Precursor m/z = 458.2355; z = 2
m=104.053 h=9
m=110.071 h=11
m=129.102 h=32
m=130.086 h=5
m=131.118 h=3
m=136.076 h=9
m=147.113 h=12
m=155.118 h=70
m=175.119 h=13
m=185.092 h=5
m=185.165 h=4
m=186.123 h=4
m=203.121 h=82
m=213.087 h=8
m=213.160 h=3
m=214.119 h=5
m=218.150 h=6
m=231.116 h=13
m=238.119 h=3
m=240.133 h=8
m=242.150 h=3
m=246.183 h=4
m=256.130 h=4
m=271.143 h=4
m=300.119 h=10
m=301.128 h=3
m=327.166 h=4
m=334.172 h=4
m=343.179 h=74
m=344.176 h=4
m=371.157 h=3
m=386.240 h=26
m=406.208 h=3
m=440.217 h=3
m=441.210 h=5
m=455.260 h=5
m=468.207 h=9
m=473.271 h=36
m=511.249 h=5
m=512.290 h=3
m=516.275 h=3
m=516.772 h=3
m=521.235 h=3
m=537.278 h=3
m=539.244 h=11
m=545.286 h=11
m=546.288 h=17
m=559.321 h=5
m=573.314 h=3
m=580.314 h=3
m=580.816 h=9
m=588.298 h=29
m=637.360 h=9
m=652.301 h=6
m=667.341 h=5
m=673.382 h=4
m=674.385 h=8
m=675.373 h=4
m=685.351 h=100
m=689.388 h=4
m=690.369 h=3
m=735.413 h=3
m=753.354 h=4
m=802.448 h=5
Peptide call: VMPDSPAAK - 99%
Mods: none; Precursor mass error: +3.6 ppm; Matched intensity: 65%; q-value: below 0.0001
Labelled peaks: 104.05 immonium M, 129.10 y1-H2O, 130.09 y1-NH3, 147.11 y1, 185.09 int(SP), 203.12 a2, 213.09 int(PD), 218.15 y2, 231.12 b2, 238.12 int(SPA-H2O), 240.13 int(PAA), 256.13 int(SPA), 300.12 int(PDS), 327.17 int(SPAA), 334.17 y7-H2O(2+), 343.18 y7(2+), 371.16 int(DSPA), 386.24 y4, 455.26 y5-H2O, 468.21 int(PDSPA), 473.27 y5, 539.24 int(PDSPAA), 588.30 y6, 667.34 y7-H2O, 685.35 y7

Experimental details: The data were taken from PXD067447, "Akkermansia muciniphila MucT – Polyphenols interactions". Sampled organism(s): Akkermansia muciniphila ATCC BAA-835. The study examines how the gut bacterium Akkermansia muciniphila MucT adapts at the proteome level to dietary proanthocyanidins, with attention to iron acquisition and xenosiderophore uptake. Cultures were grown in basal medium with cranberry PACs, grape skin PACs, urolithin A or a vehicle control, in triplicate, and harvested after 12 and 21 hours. Experimental condition: strain: MucT (ATCC BAA-835); material: cells; medium: basal medium; treatment: vehicle control; time: 21 h. Protease for the digest: trypsin. Mass spectrometer Orbitrap Exploris 480, fragmentation HCD.